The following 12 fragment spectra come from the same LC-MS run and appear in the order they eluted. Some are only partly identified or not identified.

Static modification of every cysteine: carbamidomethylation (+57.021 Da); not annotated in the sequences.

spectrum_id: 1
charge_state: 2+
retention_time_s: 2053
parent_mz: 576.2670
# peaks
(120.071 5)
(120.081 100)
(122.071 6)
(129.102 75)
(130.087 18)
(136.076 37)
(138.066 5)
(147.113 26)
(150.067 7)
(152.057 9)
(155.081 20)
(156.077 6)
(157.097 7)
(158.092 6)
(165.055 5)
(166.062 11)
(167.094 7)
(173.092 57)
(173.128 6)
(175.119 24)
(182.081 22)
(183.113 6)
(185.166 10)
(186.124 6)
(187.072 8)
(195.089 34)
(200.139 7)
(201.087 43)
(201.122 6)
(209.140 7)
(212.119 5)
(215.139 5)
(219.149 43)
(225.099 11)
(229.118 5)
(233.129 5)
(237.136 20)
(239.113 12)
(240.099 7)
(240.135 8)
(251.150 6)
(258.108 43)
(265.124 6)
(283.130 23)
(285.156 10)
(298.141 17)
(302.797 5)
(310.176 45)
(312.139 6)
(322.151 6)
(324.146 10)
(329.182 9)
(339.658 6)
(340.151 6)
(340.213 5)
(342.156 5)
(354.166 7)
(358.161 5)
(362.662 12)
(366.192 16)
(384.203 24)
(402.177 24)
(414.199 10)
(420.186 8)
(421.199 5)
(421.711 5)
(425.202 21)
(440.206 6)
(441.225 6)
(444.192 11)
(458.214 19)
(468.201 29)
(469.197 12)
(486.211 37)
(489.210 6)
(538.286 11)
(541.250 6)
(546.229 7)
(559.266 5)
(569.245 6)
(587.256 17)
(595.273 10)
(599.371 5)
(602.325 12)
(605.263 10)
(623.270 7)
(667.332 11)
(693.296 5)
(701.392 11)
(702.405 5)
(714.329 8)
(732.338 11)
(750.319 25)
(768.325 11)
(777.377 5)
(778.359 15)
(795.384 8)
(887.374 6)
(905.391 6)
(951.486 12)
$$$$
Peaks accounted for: 182.08 y1 +Y; 283.13 y2 +T; 420.19 y3 +H; 768.33 y7; 905.39 y8 +H; 384.20 b3 +FVH; 441.23 b4 +G; 732.34 b7 +FGS; 402.18 y3-H2O; 489.21 y4-H2O; 546.23 y5-H2O; 693.30 y6-H2O; 750.32 y7-H2O; 887.37 y8-H2O; 444.19 y8-H2O(2+); 366.19 b3-H2O; 714.33 b7-H2O; 219.15 a2; 342.16 int(HGF); 120.08 immonium F; 136.08 immonium Y
Potential peptides:
1. FVHGFGSHTY, 0.99
Modifications: none
Monoisotopic mass: 1150.5196 Da
Cleavages seen: 6 of 9
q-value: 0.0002
Protein: Catalase (katA, P42321)
Neutral mass: 1150.519 Da
Cleavage: one end was not made by the enzyme
Residues whose order the peaks leave open: F1-V2, F5-S7

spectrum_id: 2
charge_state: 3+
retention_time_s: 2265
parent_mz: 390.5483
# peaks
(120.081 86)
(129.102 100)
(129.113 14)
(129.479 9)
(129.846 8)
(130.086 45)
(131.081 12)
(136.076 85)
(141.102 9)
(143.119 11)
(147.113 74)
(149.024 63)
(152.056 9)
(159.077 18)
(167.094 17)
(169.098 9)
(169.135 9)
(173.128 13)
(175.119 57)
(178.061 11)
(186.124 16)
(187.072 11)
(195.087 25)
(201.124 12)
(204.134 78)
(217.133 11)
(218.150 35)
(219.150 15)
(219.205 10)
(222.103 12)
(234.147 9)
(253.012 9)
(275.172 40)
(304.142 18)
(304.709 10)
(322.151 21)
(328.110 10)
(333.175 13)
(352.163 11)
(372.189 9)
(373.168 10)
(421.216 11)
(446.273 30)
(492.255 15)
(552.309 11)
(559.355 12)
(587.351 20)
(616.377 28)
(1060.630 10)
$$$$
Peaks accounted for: 147.11 y1 +K; 218.15 y2 +A; 333.18 y3 +D; 167.09 y3(2+); 322.15 b3 +PSH; 421.22 b4 +V; 492.26 b5 +A; 129.10 y1-H2O; 130.09 y1-NH3; 201.12 y2-NH3; 304.14 b3-H2O; 120.08 immonium F
Potential peptides:
1. PSHVAVVFDAK, 0.99
Modifications: none
Monoisotopic mass: 1168.6241 Da
Cleavages seen: 6 of 10
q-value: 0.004
Protein: DNA polymerase I (polA, B4EZ66)
Neutral mass: 1168.623 Da
Residues whose order the peaks leave open: P1-H3, V6-F8

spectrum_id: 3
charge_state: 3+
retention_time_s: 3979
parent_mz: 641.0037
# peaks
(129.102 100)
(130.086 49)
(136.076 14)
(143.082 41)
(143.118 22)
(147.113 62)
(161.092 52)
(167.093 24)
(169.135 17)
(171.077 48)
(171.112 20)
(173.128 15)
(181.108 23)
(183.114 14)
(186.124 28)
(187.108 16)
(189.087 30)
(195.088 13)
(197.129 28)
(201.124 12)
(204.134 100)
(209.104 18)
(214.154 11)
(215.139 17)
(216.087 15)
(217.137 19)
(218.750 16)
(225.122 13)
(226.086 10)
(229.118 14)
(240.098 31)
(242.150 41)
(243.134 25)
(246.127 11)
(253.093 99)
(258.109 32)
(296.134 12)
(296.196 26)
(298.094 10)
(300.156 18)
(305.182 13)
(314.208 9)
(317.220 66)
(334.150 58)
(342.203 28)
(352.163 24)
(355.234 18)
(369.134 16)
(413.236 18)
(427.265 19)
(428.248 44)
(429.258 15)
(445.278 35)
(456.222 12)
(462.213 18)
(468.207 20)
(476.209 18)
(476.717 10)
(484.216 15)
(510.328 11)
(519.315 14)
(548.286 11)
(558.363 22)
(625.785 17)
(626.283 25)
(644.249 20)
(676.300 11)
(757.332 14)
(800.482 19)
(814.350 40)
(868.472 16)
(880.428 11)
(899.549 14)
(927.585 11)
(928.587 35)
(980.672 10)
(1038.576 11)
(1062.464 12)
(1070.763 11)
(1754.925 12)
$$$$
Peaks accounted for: 147.11 y1 +K; 204.13 y2 +G; 317.22 y3 +L; 445.28 y4 +Q; 558.36 y5 +I; 800.48 y7 +EL; 899.55 y8 +V; 189.09 b2 +ST; 484.22 b5 +SAH; 644.25 b6 +C; 757.33 b7 +I; 814.35 b8 +G; 476.21 b9(2+) +H; 625.79 b12(2+) +AVE; 129.10 y1-H2O; 130.09 y1-NH3; 186.12 y2-H2O; 187.11 y2-NH3; 427.27 y4-H2O; 428.25 y4-NH3; 171.08 b2-H2O; 258.11 b3-H2O; 161.09 a2; 456.22 a5; 296.13 int(SAH); 300.16 int(AVE); 342.20 int(VEL); 355.23 int(LIQ); 369.13 int(AHC); 468.21 int(HCIG); 626.28 b12(2+) 13C
Potential peptides:
1. STSAHCIGHAVELIQLGK, 0.99
Modifications: only the fixed ones
Monoisotopic mass: 1919.9887 Da
Cleavages seen: 14 of 17
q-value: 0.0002
Protein: 3-oxoacyl-[acyl-carrier-protein] synthase 1 (fabB, B4EZG2)
Neutral mass: 1919.989 Da
Cleavage: one end was not made by the enzyme
Residues whose order the peaks leave open: S1-T2, S3-H5

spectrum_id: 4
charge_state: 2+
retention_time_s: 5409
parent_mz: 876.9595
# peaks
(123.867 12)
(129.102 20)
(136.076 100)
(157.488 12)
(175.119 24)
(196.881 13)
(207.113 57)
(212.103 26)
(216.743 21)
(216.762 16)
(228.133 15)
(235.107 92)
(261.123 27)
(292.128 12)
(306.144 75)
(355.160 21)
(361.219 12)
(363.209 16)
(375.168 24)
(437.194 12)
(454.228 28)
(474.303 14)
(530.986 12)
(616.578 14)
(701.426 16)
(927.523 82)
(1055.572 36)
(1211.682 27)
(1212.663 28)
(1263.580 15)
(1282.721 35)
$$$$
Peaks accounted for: 175.12 y1 +R; 361.22 y3 +VS; 474.30 y4 +L; 701.43 y6 +QV; 927.52 y8 +PE; 1055.57 y9 +Q; 1211.68 y11 +GV; 1282.72 y12 +A; 235.11 b2 +YA; 306.14 b3 +A; 207.11 a2; 228.13 int(VQ); 292.13 int(YAG); 355.16 int(QPE); 454.23 int(VQPE); 136.08 immonium Y
Potential peptides:
1. YAAYAGVQPEQVLVSR as its M+2 isotope, 0.99
Modifications: none
Monoisotopic mass: 1749.9050 Da
Cleavages seen: 10 of 15
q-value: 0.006
Protein: Histidinol-phosphate aminotransferase (hisC, B4ET02)
Neutral mass: 1751.904 Da (M+2 peak)
Residues whose order the peaks leave open: Y1-A2, G6-V7, P9-E10, Q11-V12, V14-S15

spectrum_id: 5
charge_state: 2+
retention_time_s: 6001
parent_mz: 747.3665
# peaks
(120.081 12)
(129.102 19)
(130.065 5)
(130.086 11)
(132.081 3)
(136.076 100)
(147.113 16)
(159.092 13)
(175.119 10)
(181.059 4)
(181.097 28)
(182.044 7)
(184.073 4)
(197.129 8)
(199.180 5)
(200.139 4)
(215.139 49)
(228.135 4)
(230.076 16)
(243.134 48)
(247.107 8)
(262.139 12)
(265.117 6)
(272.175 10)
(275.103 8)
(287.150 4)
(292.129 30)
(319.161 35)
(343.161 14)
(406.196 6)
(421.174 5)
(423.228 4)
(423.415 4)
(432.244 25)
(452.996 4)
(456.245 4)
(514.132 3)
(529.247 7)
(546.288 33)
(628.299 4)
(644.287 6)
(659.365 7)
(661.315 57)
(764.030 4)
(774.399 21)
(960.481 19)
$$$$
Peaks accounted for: 147.11 y1 +K; 262.14 y2 +D; 319.16 y3 +G; 432.24 y4 +I; 546.29 y5 +N; 661.32 y6 +N(deam); 774.40 y7 +I; 960.48 y8 +W; 243.13 b2 +LE; 406.20 b3 +Y; 129.10 y1-H2O; 130.09 y1-NH3; 644.29 y6-NH3; 215.14 a2; 200.14 int(NI-CO); 228.14 int(NI); 230.08 int(N(deam)N); 292.13 int(YQ); 343.16 int(IN(deam)N); 421.17 int(EYQ); 456.25 int(IN(deam)NI); 136.08 immonium Y; 159.09 immonium W
Potential peptides:
1. LEYQWIN(deam)NIGDK, 0.90
2. LEYQWINN(deam)IGDK, 0.05
Modifications: deamidation on N7
Monoisotopic mass: 1492.7198 Da
Cleavages seen: 10 of 11
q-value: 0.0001
Protein: Outer membrane protein A (ompA, B4EVD6)
Neutral mass: 1492.718 Da
Residues whose order the peaks leave open: L1-E2

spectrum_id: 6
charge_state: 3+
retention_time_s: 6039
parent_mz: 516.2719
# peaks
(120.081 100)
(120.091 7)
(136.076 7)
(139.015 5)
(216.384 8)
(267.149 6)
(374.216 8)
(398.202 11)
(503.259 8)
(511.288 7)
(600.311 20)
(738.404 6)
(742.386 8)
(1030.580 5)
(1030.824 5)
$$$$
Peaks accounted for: 374.22 y3 +AQR; 503.26 y4 +E; 600.31 y5 +P; 742.39 y7 +AA; 398.20 b5; 511.29 b6 +I; 120.08 immonium F
Potential peptides:
1. PASAAIFFAAPEAQR, 0.90
Modifications: none
Monoisotopic mass: 1545.7940 Da
Cleavages seen: 6 of 14
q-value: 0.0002
Protein: Xaa-Pro aminopeptidase (pepP, B4F0P2)
Neutral mass: 1545.794 Da
Residues whose order the peaks leave open: P1-A5, A13-R15

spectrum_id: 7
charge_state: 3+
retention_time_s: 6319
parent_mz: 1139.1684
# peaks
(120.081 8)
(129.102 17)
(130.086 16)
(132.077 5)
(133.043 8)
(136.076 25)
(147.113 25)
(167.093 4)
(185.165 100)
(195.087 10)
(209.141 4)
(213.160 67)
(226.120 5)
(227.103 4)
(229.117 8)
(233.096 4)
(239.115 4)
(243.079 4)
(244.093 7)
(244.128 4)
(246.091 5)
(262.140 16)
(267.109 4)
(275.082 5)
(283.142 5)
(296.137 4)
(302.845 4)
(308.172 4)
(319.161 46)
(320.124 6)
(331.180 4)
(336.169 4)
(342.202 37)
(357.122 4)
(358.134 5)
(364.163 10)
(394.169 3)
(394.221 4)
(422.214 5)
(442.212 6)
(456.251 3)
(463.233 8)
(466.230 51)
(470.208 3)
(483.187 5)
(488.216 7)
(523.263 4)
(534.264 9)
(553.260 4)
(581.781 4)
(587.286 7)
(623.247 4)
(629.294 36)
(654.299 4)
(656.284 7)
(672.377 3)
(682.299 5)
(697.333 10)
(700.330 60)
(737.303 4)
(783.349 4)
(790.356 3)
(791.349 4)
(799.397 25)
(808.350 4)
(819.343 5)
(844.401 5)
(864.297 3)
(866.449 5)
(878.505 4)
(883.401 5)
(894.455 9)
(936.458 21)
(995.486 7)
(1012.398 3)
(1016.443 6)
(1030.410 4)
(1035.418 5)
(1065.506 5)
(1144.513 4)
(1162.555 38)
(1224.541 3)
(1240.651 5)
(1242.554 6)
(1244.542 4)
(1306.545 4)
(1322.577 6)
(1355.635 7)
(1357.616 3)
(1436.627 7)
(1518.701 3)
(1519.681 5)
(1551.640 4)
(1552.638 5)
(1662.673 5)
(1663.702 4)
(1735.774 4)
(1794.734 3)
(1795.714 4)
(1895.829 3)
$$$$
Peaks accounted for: 147.11 y1 +K; 262.14 y2 +D; 319.16 y3 +G; 466.23 y4 +F; 629.29 y5 +Y; 700.33 y6 +A; 799.40 y7 +V; 936.46 y8 +H; 1065.51 y9 +E; 1162.56 y10 +P; 581.78 y10(2+); 1322.58 y11 +C; 1436.63 y12 +N; 1551.64 y13 +D; 1794.73 y15 +DQ; 213.16 b2 +LV; 342.20 b3 +E; 587.29 b6 +MGG; 894.46 b9 +IGH; 1242.55 b12 +TSC; 1355.64 b13 +L; 1518.70 b14 +Y; 129.10 y1-H2O; 130.09 y1-NH3; 244.13 y2-H2O; 1662.67 y14-NH3; 1224.54 b12-H2O; 185.17 a2; 167.09 int(GH-CO); 195.09 int(GH); 227.10 int(PE); 229.12 int(VE); 239.12 int(HT); 244.09 int(DQ); 246.09 int(MGG); 267.11 int(EH); 275.08 int(NC); 296.14 int(GHT); 308.17 int(IGH); 320.12 int(FGD); 358.13 int(QDN); 364.16 int(PEH); 463.23 int(PEHV); 483.19 int(YFGD); 534.26 int(PEHVA); 697.33 int(PEHVAY); 120.08 immonium F; 133.04 immonium C(cam); 136.08 immonium Y; 1552.64 y13 13C
Potential peptides:
1. LVEMGGIGHTSCLYTDQDNCPEHVAYFGDK as its M+2 isotope, 0.98
Modifications: only the fixed ones
Monoisotopic mass: 3412.4799 Da
Cleavages seen: 21 of 29
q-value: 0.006
Protein: Aldehyde-alcohol dehydrogenase (adhE, B4EXR9)
Neutral mass: 3414.483 Da (M+2 peak)
Residues whose order the peaks leave open: L1-V2, M4-G6, I7-H9, T10-C12, D16-Q17

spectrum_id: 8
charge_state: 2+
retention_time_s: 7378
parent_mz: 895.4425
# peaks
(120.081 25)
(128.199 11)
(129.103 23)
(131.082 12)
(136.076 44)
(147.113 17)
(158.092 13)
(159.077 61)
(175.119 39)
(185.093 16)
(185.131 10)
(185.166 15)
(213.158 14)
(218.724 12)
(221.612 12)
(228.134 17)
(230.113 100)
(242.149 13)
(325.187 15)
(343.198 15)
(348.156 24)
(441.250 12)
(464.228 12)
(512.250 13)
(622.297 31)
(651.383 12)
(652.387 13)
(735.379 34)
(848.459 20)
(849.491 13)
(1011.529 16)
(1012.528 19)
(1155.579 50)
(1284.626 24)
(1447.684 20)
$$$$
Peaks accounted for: 175.12 y1 +R; 464.23 y4 +SMA; 622.30 y6 +GT; 735.38 y7 +L; 848.46 y8 +L; 1011.53 y9 +Y; 1155.58 y11 +GS; 1284.63 y12 +E; 1447.68 y13 +Y; 159.08 b2 +TG; 230.11 b3 +A; 343.20 b4 +L; 158.09 y1-NH3; 325.19 b4-H2O; 131.08 a2; 242.15 int(GAL); 136.08 immonium Y; 1012.53 y9 13C
Potential peptides:
1. TGALYEGSYLLGTSMAR, 0.99
Modifications: none
Monoisotopic mass: 1788.8716 Da
Cleavages seen: 11 of 16
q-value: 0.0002
Protein: Argininosuccinate synthase (argG, B4F1G8)
Neutral mass: 1788.870 Da
Residues whose order the peaks leave open: T1-G2, G7-S8, G12-T13, S14-A16

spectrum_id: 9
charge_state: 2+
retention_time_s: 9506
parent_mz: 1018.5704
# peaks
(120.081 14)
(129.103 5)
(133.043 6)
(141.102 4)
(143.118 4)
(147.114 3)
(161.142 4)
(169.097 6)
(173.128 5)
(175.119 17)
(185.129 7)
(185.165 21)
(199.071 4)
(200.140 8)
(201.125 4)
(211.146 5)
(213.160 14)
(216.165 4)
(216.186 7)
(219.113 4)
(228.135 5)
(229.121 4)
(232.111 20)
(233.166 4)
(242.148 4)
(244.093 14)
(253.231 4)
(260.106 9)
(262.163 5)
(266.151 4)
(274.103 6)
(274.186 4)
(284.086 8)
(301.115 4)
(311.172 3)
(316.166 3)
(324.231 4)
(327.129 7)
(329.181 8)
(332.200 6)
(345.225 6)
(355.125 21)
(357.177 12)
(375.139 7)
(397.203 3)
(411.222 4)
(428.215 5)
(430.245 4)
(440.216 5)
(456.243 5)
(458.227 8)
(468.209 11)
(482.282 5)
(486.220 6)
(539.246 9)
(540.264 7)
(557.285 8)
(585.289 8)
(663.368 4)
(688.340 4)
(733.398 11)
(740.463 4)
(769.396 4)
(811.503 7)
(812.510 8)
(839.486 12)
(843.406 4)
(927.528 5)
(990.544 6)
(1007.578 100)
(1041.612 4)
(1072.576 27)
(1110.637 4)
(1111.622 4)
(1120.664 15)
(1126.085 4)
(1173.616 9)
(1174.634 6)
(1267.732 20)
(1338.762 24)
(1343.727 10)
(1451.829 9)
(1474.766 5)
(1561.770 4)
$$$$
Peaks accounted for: 175.12 y1 +R; 274.19 y2 +V; 345.23 y3 +A; 482.28 y4 +H; 839.49 y7 +PFL; 1007.58 y9 +PA; 1120.66 y10 +I; 1267.73 y11 +F; 1338.76 y12 +A; 213.16 b2 +LV; 585.29 b6; 990.54 y9-NH3; 185.17 a2; 242.15 int(GAI); 244.09 int(N(deam)GA); 266.15 int(PAP); 316.17 int(APF); 357.18 int(N(deam)GAI); 120.08 immonium F
Potential peptides:
1. LVEN(deam)GAIAFIPAPFLHAVR, 0.90
Modifications: deamidation on N4
Monoisotopic mass: 2035.1255 Da
Cleavages seen: 11 of 18
Protein: Exoribonuclease 2 (rnb, B4EW02)
Neutral mass: 2035.126 Da
Residues whose order the peaks leave open: L1-V2, E3-A6, P11-A12, P13-L15

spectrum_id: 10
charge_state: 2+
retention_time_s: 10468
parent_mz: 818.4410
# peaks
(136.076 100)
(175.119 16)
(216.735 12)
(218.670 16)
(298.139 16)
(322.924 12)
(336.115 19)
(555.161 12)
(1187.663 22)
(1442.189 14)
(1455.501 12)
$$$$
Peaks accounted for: 175.12 y1 +R; 1187.66 y10; 336.12 b3 +DGY; 298.14 int(PEA); 136.08 immonium Y
Potential peptides:
1. DGYLPEALLNYLVR, 0.60
Neutral mass: 1634.867 Da

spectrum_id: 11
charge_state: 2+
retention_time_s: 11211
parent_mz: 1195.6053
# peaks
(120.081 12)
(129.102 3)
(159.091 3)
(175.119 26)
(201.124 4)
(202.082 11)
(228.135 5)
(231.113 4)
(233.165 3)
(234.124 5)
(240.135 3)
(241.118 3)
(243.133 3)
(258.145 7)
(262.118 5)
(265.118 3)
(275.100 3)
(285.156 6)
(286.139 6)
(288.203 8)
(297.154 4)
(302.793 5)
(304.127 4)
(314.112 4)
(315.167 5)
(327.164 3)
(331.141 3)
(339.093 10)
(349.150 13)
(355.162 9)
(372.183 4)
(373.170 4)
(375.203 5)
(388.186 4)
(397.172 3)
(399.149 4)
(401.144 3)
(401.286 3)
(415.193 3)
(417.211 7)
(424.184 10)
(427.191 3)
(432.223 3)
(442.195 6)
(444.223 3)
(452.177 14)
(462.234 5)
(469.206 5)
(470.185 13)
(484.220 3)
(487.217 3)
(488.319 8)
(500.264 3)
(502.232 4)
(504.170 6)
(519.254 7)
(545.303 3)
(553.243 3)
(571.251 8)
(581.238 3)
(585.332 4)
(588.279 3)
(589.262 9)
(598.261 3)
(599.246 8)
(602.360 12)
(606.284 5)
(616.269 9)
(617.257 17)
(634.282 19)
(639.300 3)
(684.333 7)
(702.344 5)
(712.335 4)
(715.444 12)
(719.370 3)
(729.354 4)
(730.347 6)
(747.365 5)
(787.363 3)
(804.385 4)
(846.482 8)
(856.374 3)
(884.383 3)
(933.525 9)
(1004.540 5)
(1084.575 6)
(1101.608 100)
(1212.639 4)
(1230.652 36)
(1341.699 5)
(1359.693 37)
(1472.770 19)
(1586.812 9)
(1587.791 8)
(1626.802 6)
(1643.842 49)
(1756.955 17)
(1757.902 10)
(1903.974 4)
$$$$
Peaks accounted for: 175.12 y1 +R; 288.20 y2 +L; 401.29 y3 +I; 488.32 y4 +S; 602.36 y5 +N; 715.44 y6 +L; 846.48 y7 +M; 933.53 y8 +S; 1101.61 y10 +PA; 1230.65 y11 +E; 1359.69 y12 +E; 1472.77 y13 +L; 1586.81 y14 +N; 1643.84 y15 +G; 1903.97 y17 +FL; 286.14 b3 +N(deam)GL; 373.17 b4 +S; 487.22 b5 +N; 634.28 b6 +F; 747.37 b7 +L; 804.39 b8 +G; 585.33 y5-NH3; 1084.58 y10-NH3; 1212.64 y11-H2O; 1626.80 y15-NH3; 355.16 b4-H2O; 469.21 b5-H2O; 470.19 b5-NH3; 616.27 b6-H2O; 617.26 b6-NH3; 729.35 b7-H2O; 730.35 b7-NH3; 787.36 b8-NH3; 258.15 a3; 606.28 a6; 719.37 a7; 201.12 int(LS); 202.08 int(SN); 228.14 int(NL); 234.12 int(NF-CO); 243.13 int(LE); 262.12 int(NF); 285.16 int(LGN); 297.15 int(LSN-H2O); 315.17 int(LSN); 331.14 int(SNF-H2O); 349.15 int(SNF); 375.20 int(NFL); 432.22 int(NFLG); 462.23 int(LSNF); 120.08 immonium F
Potential peptides:
1. N(deam)GLSNFLGNLEEPASMLNSILR, 0.85
Modifications: deamidation on N1
Monoisotopic mass: 2389.1948 Da
Cleavages seen: 18 of 21
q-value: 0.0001
Protein: VacJ lipoprotein (vacJ, B4EZH8)
Neutral mass: 2389.196 Da
Residues whose order the peaks leave open: N1-L3, P13-A14

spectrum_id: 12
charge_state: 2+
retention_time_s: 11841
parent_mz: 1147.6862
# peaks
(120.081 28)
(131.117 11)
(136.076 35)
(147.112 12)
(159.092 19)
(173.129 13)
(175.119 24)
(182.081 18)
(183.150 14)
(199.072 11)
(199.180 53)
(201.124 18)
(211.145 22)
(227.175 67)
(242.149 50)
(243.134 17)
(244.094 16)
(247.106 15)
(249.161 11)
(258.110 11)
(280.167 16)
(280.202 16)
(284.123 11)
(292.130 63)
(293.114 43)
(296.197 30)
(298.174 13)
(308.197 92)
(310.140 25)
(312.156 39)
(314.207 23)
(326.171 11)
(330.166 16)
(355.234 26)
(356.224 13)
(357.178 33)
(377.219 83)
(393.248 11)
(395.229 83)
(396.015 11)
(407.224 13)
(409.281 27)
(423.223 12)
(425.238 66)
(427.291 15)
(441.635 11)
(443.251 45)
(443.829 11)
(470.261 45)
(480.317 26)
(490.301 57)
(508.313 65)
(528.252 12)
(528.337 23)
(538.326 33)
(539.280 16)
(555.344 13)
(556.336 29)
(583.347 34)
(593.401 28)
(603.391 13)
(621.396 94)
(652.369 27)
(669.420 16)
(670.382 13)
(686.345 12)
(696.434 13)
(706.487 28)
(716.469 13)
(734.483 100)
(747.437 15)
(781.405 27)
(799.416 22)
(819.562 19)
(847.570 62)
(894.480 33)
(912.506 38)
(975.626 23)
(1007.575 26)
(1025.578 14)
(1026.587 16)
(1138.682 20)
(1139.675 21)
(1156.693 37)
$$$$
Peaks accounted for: 182.08 y1 +Y; 310.14 y2 +Q; 423.22 y3 +L; 1156.69 y10; 227.18 b2 +IL; 356.22 b3 +E; 443.25 b4 +S; 556.34 b5 +I; 669.42 b6 +I; 912.51 b9 +DGA; 1025.58 b10 +L; 1138.68 b11 +L; 292.13 y2-H2O; 293.11 y2-NH3; 1139.68 y10-NH3; 425.24 b4-H2O; 538.33 b5-H2O; 894.48 b9-H2O; 1007.58 b10-H2O; 199.18 a2; 528.34 a5; 242.15 int(GAL); 244.09 int(DGA); 280.17 int(PLS-H2O); 296.20 int(SII-H2O); 298.17 int(PLS); 308.20 int(LPP); 312.16 int(LES-H2O); 314.21 int(SII); 330.17 int(LES); 355.23 int(LLQ); 357.18 int(IDGA); 395.23 int(PPLS); 427.29 int(LSLL); 508.31 int(PPLSL); 621.40 int(PPLSLL); 136.08 immonium Y; 1026.59 b10 13C
Potential peptides:
1. ILESIIDGALLPPLSLLLLQY, 0.99
Modifications: none
Monoisotopic mass: 2293.3549 Da
Cleavages seen: 11 of 20
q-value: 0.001
Protein: Probable ATPase (PMI0740, B4ET52)
Neutral mass: 2293.358 Da
Cleavage: one end was not made by the enzyme
Residues whose order the peaks leave open: D7-A9, P12-L18

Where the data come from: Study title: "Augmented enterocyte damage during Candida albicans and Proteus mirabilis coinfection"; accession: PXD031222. Species in the dataset: Candida albicans and Proteus mirabilis HI4320. The sample: strain: HI4320; medium: KBM cell culture medium; treatment: none (unconditioned medium); time: 5 h. Peptides were produced with trypsin as the protease. Recorded on Q Exactive HF.